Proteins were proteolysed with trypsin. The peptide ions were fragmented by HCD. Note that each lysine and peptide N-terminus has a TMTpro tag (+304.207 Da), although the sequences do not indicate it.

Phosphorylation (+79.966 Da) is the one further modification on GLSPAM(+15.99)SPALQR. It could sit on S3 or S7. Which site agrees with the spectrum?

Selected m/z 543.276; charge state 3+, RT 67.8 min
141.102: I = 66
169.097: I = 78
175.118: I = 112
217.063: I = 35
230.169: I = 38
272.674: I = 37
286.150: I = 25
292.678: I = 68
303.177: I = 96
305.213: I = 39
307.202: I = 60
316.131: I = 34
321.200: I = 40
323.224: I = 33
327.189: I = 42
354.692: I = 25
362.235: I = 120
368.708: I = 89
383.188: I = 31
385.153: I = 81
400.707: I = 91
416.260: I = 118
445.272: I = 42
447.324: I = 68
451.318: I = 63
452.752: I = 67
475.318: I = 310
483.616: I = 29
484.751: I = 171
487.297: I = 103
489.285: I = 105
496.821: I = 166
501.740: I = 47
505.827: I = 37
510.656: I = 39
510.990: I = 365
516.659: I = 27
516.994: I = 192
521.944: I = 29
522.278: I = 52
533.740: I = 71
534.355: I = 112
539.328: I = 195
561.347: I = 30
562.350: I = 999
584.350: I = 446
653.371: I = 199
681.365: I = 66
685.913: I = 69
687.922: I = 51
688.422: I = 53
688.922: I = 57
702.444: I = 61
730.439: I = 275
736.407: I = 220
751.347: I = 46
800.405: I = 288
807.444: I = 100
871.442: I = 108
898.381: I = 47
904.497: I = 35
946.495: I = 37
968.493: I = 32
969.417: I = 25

S7 fits y9++ at 533.740, b3 at 562.350 and b5 at 730.439; the alternative, S3, fails to. The modified residue is S7: GLSPAM(+15.99)S(+79.97)PALQR.

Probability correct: 99%
Matched peaks: 562.35 is b3; 584.35 is y5; 475.32 is b2; 800.41 is y7-H3PO4; 730.44 is b5; 653.37 is y6-H3PO4; 484.75 is y9-H3PO4++; 362.24 is b1; 416.26 is y3; 175.12 is y1; 534.36 is a3; 871.44 is y8-H3PO4; 487.30 is y4; 303.18 is y2; 400.71 is y7-H3PO4++; 169.10 is internal PA; 533.74 is y9++; 292.68 is y5++; 447.32 is a2; 141.10 is internal PA-CO; 702.44 is a5; 522.28 is precursor-CH4SO+++ 13C; 898.38 is y7; 501.74 is y9-CH4SO++; 751.35 is y6; 327.19 is y6-H3PO4++; 305.21 is tag ion; 946.50 is b7-H3PO4; 316.13 is internal PAM(+15.99); 968.49 is y9-H3PO4; 521.94 is precursor-CH4SO+++; 969.42 is y8; 286.15 is y2-NH3